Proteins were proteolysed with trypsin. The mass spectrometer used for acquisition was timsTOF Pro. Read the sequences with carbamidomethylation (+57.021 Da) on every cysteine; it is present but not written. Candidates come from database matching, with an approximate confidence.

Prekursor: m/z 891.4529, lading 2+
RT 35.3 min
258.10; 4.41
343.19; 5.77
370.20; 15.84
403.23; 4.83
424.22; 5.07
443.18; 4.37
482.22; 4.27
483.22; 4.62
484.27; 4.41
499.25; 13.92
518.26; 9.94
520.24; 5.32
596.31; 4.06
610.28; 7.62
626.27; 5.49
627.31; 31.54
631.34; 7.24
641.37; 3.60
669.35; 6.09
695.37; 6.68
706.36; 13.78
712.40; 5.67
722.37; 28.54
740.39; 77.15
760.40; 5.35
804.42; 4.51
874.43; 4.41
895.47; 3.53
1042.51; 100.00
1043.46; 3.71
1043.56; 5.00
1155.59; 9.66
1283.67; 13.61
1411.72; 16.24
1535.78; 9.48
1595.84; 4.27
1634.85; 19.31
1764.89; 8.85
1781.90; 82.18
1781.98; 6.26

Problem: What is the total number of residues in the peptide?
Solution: 16 residues.

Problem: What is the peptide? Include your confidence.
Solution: ADALQQLPADQIDRVE
Probability: 99%

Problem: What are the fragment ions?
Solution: 403.23 -> y3 | 518.26 -> y4 | 631.34 -> y5 | 874.43 -> y7 | 1042.51 -> y9 | 1155.59 -> y10 | 1283.67 -> y11 | 1411.72 -> y12 | 706.36 -> y12(2+) | 1595.84 -> y14 | 258.10 -> b3 | 499.25 -> b5 | 627.31 -> b6 | 740.39 -> b7 | 1535.78 -> b14 | 1634.85 -> b15 | 482.22 -> b5-17 | 610.28 -> b6-17 | 712.40 -> a7 | 1781.90 -> precursor

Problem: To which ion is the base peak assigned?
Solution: What appears at m/z 1042.51 is y9, namely the last 9 residues (PADQIDRVE), charge 1+.

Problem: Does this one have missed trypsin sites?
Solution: Missed cleavage count: 1; located after R14.

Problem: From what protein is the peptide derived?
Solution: TonB-dependent receptor (CCNA_00858, A0A0H3C6P3), residues 129 to 144.

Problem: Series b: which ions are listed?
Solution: b3, b5, b6, b7, b14 and b15.